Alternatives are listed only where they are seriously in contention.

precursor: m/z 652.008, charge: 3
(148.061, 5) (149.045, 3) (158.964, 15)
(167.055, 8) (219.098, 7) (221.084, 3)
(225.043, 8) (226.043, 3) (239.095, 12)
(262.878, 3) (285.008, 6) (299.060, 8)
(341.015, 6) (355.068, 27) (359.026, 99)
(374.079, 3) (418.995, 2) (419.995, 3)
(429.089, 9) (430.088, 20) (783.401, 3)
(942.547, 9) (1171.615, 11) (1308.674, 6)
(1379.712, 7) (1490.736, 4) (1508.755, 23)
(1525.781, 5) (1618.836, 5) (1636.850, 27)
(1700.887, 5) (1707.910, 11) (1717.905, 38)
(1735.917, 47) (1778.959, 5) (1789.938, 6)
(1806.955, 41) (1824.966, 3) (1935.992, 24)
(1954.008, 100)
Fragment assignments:
| m/z | ion |
|---|---|
| 148.061 | y(1) +E |
| 219.098 | y(2) +A |
| 783.401 | y(7) |
| 942.547 | b(9) |
| 1171.615 | b(11) +ND |
| 1308.674 | b(12) +H |
| 1379.712 | b(13) +A |
| 1508.755 | b(14) +E |
| 1636.850 | b(15) +K |
| 1735.917 | b(16) +V |
| 1806.955 | b(17) +A |
| 1490.736 | b(14)-H2O |
| 1618.836 | b(15)-H2O |
| 1717.905 | b(16)-H2O |
| 1789.938 | b(17)-NH3 |
| 1778.959 | a(17) |
| 1954.008 | prec |
Candidate: REKKAGSGKNDHAEKVAE (prob. 90%)
PTMs: none | Elemental formula: C80H136N28O29 | Theoretical neutral mass: 1953.0028 Da | Matched intensity: 55% | Protein's organism: Homo sapiens | Neutral mass: 1953.002 Da | Order not fixed by the main ion series: R1-K9, N10-D11

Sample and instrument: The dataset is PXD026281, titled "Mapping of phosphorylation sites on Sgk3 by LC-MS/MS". The sample is from Homo sapiens. Recorded for this sample: strain: HEK 293T cells (expression host); material: purified recombinant Sgk3 protein; extract: GluC digest. Proteins were subjected to digestion with Glu-C. Mass spectrometer used: Q Exactive. Fragment m/z values are singly charged equivalents where a charge could be assigned, and as recorded otherwise.